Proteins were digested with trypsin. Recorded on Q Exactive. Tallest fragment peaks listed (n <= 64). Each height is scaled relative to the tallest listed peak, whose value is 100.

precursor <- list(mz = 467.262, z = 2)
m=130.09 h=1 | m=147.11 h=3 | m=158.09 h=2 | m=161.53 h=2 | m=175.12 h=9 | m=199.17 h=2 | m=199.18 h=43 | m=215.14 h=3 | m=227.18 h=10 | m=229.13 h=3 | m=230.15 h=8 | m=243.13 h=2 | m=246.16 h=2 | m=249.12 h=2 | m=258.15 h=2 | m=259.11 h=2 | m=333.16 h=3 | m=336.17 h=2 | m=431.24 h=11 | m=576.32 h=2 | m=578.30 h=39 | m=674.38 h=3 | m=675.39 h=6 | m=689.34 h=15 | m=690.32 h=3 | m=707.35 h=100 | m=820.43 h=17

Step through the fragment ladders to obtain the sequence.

The precursor ion (m/z 467.262, charge 2+) has a neutral mass of 932.509 Da.

y series, reading in from the C-terminus, initial value water plus a proton (19.018):
y1 175.12: +156.10 = R
y2 246.16: +71.04 = A
y4 431.24: +185.08 = a gap that could be A + N, or G + Q
y5 578.30: +147.06 = F
y6 707.35: +129.05 = E
y7 820.43: +113.08 = L/I
Step from the last y ion to MH+: 113.09 = L/I

From these steps alone: LLEF{185.08}AR. Read L as L or I.

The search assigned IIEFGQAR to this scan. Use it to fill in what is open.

185.08: GQ, 185.080 by calculation
Whole peptide: calculated 932.508 Da, measured 932.509.

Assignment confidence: 0.99
Ions assigned:
| m/z | ion |
|---|---|
| 158.09 | y1-NH3 |
| 175.12 | y1 |
| 199.18 | a2 |
| 215.14 | internal IE-CO |
| 227.18 | b2 |
| 229.13 | y2-NH3 |
| 243.13 | internal IE |
| 246.16 | y2 |
| 333.16 | internal FGQ |
| 431.24 | y4 |
| 578.30 | y5 |
| 689.34 | y6-H2O |
| 690.32 | y6-NH3 |
| 707.35 | y6 |
| 820.43 | y7 |